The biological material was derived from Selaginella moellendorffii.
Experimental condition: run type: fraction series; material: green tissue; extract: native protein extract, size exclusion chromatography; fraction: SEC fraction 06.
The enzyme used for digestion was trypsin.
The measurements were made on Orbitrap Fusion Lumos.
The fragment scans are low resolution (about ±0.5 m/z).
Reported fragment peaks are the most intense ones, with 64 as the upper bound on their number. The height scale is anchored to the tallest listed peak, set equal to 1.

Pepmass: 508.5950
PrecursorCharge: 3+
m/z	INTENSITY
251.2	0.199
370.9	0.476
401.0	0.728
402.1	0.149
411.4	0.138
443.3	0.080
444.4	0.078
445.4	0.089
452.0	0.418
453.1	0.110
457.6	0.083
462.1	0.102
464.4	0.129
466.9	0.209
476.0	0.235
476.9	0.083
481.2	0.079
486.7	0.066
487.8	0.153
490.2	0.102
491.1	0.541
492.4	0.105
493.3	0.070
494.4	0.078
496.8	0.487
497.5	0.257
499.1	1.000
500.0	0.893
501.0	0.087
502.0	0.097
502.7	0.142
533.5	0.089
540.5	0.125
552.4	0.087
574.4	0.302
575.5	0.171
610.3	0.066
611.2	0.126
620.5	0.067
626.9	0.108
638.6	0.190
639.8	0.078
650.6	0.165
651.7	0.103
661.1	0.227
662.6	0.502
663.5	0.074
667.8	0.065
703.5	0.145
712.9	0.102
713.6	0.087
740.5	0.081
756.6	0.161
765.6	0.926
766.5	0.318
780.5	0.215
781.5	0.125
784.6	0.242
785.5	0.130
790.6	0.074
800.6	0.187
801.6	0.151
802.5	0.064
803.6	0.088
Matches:
- KVTGFSNSEEAAVGK (0.99)
Modified residues: none; Precursor mass error: +0.3 ppm; Source protein: DJ-1/PfpI domain-containing protein (SELMODRAFT_162626, D8SW04); Residues: 158-172; Protein's organism: Selaginella moellendorffii; Precursor neutral mass: 1522.763 Da
Explained peaks: 411.4 -> b8++; 445.4 -> y5; 476.0 -> b9++; 502.7 -> precursor-H2O+++; 540.5 -> b10++; 574.4 -> y6; 611.2 -> b12++; 620.5 -> b6; 661.1 -> b13++; 703.5 -> y7; 790.6 -> y8